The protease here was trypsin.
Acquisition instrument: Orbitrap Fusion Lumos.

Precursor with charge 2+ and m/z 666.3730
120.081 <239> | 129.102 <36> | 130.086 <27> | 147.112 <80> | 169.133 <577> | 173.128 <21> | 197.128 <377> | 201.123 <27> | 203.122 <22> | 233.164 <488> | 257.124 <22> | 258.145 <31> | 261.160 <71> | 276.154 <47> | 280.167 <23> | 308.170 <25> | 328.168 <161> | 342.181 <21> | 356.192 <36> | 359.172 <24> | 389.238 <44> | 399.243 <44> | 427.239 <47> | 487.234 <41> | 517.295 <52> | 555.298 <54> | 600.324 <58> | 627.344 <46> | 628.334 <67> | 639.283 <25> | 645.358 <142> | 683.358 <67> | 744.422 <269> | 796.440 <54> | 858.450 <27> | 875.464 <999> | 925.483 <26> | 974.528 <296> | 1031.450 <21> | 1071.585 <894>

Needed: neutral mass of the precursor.
1330.731 Da; that is (m/z − 1.00728) times 2.

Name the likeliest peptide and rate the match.
1. FIPVMVQQLEK, confident, 99%

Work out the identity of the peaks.
120.081 → immonium F
129.102 → y1-H2O
130.086 → y1-NH3
147.112 → y1
169.133 → internal-PV-CO
197.128 → internal-PV
233.164 → a2
257.124 → internal-QQ
258.145 → y2-H2O
261.160 → b2
276.154 → y2
328.168 → internal-PVM
356.192 → internal-VQQ
359.172 → internal-MVQ
389.238 → y3
427.239 → internal-PVMV
487.234 → internal-MVQQ
517.295 → y4
555.298 → internal-PVMVQ
627.344 → y5-H2O
628.334 → y5-NH3
645.358 → y5
744.422 → y6
875.464 → y7
925.483 → b8-H2O
974.528 → y8
1071.585 → y9

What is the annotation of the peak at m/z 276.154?
You are looking at y2 at m/z 276.154, which corresponds to the last 2 residues (EK), charge 1+.